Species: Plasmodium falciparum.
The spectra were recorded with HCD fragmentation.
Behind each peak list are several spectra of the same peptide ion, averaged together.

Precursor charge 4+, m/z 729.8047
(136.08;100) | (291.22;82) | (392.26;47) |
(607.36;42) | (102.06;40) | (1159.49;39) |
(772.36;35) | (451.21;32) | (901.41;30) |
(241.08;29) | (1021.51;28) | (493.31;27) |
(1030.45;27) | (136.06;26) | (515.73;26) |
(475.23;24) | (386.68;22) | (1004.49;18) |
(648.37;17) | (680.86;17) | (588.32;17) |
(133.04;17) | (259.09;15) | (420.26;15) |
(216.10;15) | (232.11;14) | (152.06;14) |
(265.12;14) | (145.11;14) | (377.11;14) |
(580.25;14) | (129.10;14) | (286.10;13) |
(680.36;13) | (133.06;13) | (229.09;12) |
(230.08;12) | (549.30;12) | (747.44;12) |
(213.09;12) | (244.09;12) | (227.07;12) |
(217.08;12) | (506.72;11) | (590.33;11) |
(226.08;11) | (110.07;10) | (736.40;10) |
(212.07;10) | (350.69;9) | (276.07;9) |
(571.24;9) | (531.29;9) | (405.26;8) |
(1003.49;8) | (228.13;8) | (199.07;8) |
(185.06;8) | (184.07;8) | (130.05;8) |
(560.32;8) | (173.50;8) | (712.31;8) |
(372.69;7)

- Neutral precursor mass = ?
  M = (m/z − 1.00728) × 4 = 2915.190 Da.

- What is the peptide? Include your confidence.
  (itraq4)-SENIS(ph)DEEEYTDC(cam)VGNNENTTK(itraq4)
How sure: 0.99
Alternative assignments: -

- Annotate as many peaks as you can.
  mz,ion
102.06,immonium E
133.04,immonium C(cam)
136.08,immonium Y
145.11,intact tag
199.07,int TD-H2O
216.10,int NT
217.08,int TD
226.08,int EN-H2O
228.13,int NI
229.09,int NN
241.08,int EE-H2O
244.09,int EN
259.09,int EE
265.12,int YT
276.07,int DC(cam)
291.22,y1
377.11,int TDC(cam)
392.26,y2
475.23,b3
493.31,y3
560.32,a4
588.32,b4
590.33,y4-NH3
607.36,y4
736.40,y5
772.36,b6-H3PO4
901.41,b7-H3PO4
1004.49,y8-NH3
1021.51,y8
1030.45,b8-H3PO4
1159.49,b9-H3PO4

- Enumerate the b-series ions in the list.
  b3 and b4.

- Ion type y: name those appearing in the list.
  y1, y2, y3, y4, y5 and y8.

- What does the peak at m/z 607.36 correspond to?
  The peak at m/z 607.36 belongs to y4, i.e. the last 4 residues (NTTK), charge 1+.